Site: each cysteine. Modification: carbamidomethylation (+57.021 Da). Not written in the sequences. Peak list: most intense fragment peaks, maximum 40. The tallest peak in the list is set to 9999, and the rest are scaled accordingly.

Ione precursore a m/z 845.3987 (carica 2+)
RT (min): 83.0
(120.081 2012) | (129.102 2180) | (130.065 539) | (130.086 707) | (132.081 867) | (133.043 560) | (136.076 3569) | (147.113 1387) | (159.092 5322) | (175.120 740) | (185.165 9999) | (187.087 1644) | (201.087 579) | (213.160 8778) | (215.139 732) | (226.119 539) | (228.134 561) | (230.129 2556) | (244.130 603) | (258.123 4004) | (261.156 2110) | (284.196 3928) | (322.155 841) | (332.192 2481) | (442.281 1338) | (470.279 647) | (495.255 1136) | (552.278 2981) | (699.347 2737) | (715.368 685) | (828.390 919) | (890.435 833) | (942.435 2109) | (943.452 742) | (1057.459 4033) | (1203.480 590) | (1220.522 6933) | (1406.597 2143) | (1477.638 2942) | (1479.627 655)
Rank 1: LVAWYDNEFGYANK, 99%
PTMs: none; Precursor mass error: -0.4 ppm; Bond coverage: 12 of 13; Order not shown by the fragments: L1-V2
Identified fragments:
120.081 imm. F
129.102 y1-H2O+
130.086 y1-NH3+
136.076 imm. Y
147.113 y1+
159.092 imm. W
185.165 a2+
213.160 b2+
230.129 internal AW-CO
244.130 y2-NH3+
258.123 internal AW
261.156 y2+
284.196 b3+
332.192 y3+
442.281 a4+
470.279 b4+
495.255 y4+
552.278 y5+
699.347 y6+
828.390 y7+
942.435 y8+
1057.459 y9+
1220.522 y10+
1406.597 y11+
1477.638 y12+

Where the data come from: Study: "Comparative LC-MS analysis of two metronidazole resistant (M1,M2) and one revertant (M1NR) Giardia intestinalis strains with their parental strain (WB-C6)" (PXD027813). Sample species: Giardia lamblia ATCC 50803. The protease used was trypsin. The instrument was Q Exactive Plus, and the fragmentation method was HCD.